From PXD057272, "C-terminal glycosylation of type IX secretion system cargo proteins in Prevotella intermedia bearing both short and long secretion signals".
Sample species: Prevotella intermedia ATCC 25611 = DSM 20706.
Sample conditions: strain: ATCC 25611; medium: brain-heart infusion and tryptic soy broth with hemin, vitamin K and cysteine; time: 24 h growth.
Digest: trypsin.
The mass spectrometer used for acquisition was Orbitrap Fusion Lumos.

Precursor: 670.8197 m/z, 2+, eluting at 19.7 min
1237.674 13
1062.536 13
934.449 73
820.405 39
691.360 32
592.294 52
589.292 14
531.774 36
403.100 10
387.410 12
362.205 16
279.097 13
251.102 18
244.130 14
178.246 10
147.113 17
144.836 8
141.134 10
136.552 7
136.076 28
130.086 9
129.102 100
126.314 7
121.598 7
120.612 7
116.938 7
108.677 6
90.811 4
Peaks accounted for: 147.113 y1 | 362.205 y4 | 592.294 y6 | 691.360 y7 | 820.405 y8 | 934.449 y9 | 1062.536 y10 | 531.774 y10++ | 589.292 y11++ | 279.097 b2 | 129.102 y1-H2O | 130.086 y1-NH3 | 251.102 a2 | 244.130 int. DK | 136.076 imm. Y
Proposed peptides:
#1 YDKNEVSE(me)GSAK [high]
Share of listed intensity explained: 81%; Bonds covered: 8 of 11; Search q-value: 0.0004; Source protein: PorT family protein (CUC04_04365, A0A2G9IFZ3); Taxon: Prevotella intermedia; Precursor neutral mass: 1339.625 Da; Residues whose order the peaks leave open: S7-E8, G9-A11